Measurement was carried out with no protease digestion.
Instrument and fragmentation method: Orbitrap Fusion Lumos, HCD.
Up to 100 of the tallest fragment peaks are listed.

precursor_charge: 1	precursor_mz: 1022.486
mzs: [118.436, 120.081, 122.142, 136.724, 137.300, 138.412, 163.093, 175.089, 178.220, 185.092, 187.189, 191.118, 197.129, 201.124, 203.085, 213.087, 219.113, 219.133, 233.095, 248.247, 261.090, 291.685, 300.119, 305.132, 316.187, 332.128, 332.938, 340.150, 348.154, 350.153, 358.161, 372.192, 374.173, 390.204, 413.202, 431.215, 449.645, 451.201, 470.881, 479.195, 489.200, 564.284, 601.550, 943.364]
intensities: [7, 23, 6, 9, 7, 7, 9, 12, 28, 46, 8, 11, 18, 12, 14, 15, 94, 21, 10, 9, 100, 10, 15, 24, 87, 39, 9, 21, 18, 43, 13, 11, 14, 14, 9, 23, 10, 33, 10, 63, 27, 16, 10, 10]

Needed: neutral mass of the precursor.
1021.479 Da, i.e. (m/z − 1.00728) × 1.

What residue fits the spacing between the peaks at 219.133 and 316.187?
A residue mass of 97.053, that of proline (P), matches the observed gap of 97.054.

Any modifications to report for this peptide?
No reportable modification.

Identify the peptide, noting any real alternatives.
* FAMEIDPSL	99%

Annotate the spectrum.
y2 +SL: 219.133
y3 +P: 316.187
y4 +D: 431.215
b2 +FA: 219.113
b3 +M: 350.153
b4 +E: 479.195
y2-H2O: 201.124
y4-H2O: 413.202
a2: 191.118
a4: 451.201
internal DPS: 300.119
internal AME: 332.128
internal EID-H2O: 340.150
internal EID: 358.161
internal MEI: 374.173
internal MEID: 489.200
imm. F: 120.081

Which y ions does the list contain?
y2, y3 and y4.